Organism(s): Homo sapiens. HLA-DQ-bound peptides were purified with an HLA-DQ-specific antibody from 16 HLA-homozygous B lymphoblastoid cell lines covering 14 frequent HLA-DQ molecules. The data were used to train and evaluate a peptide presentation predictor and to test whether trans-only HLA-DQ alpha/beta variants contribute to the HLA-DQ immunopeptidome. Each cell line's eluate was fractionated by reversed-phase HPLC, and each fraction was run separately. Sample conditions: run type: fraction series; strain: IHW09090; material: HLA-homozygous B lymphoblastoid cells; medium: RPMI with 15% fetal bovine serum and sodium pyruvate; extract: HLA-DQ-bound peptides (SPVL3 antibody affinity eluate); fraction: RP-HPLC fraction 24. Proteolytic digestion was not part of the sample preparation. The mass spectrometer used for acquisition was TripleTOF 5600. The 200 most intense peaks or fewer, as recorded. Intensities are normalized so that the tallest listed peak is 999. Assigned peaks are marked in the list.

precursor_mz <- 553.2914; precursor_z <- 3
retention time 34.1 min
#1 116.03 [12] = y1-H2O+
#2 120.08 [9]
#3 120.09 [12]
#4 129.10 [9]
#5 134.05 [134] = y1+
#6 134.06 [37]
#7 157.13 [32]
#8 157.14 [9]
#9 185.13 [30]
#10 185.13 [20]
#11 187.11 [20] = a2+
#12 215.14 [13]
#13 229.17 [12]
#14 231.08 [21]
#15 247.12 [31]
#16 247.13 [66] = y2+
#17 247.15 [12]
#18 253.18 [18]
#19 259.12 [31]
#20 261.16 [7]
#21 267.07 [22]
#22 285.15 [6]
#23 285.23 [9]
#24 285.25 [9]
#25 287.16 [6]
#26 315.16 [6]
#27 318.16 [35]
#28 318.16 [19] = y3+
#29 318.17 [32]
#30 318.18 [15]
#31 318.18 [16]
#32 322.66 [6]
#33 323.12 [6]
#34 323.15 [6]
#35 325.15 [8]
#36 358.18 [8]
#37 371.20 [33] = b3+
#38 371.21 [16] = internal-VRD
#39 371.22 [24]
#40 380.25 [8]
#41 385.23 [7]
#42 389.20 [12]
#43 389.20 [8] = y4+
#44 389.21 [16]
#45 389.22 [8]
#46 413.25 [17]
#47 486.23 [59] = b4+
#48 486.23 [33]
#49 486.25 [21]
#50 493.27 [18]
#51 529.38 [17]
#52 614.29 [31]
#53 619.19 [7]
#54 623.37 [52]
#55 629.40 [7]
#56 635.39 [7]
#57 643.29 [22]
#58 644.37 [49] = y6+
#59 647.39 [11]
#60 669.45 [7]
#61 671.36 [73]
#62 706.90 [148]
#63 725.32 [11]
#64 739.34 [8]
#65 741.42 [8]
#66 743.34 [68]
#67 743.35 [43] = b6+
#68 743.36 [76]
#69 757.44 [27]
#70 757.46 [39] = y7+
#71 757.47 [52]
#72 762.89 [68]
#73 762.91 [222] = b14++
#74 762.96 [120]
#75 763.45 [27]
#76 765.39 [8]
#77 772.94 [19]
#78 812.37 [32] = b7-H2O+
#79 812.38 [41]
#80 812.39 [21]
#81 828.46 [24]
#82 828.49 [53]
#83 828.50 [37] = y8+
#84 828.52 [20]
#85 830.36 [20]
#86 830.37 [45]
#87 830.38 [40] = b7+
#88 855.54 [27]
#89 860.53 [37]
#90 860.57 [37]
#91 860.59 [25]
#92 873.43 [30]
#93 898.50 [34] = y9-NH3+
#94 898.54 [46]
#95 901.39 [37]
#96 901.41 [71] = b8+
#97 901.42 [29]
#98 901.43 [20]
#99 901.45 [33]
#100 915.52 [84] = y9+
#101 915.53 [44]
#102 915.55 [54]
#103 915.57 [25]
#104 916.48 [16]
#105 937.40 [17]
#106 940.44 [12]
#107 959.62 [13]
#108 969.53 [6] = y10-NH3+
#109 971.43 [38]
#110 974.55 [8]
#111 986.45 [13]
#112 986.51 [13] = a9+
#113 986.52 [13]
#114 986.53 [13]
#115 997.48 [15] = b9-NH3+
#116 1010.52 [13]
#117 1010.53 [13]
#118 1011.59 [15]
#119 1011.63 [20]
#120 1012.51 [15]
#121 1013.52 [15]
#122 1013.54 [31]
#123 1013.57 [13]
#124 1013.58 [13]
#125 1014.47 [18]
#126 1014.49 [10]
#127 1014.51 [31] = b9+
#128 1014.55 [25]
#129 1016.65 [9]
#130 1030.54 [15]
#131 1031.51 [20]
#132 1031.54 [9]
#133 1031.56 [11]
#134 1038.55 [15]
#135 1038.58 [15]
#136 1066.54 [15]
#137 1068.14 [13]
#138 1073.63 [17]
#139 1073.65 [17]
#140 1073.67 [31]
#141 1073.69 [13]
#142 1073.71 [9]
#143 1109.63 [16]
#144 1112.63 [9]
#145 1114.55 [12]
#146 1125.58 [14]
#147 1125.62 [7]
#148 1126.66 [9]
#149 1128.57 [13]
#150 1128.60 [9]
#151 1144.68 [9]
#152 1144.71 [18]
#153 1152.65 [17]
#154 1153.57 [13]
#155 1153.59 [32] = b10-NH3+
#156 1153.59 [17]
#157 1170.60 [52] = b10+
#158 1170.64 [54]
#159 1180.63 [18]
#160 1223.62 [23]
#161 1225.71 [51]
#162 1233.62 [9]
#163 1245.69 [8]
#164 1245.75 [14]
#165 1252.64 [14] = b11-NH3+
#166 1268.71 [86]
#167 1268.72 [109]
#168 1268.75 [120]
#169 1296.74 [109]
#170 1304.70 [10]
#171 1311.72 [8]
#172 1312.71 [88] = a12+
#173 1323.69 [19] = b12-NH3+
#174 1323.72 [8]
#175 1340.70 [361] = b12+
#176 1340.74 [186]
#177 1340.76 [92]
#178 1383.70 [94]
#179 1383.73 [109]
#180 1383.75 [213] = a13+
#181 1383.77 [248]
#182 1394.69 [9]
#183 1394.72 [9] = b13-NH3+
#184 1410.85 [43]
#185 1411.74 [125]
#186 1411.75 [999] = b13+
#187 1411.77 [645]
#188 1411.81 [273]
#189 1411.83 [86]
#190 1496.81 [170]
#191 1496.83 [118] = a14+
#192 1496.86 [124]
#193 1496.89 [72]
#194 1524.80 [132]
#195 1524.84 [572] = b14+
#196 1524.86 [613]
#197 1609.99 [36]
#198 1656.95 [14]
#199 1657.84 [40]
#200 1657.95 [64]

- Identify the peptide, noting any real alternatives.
  DVRDWASAIRVAALD
Probability correct: 99%

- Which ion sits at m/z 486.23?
  The annotation at m/z 486.23 is b4+, which stands for the first 4 residues (DVRD), charge 1+.

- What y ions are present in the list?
  y1, y2, y3, y4, y6, y7, y8 and y9.